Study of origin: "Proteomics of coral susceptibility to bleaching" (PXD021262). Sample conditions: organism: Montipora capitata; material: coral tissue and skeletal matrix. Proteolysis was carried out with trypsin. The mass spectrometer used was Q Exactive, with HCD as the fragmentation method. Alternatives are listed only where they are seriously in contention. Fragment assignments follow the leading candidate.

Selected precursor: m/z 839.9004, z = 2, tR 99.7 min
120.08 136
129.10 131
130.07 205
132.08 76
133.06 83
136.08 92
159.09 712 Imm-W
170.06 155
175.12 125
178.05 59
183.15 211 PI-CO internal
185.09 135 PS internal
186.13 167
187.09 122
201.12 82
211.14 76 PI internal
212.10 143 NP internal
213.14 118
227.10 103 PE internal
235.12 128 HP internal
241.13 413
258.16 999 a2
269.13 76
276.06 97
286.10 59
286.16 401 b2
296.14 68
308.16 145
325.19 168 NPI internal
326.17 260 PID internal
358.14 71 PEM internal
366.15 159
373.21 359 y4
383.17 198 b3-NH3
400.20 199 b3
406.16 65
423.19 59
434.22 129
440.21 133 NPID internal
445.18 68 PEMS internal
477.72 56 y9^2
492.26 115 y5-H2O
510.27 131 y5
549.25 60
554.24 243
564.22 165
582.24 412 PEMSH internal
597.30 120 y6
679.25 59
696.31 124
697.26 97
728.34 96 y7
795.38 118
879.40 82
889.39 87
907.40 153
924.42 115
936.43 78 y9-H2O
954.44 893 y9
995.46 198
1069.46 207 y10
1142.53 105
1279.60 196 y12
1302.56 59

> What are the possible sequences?
WVNPIDPEMSHPSGL
Conf.: very high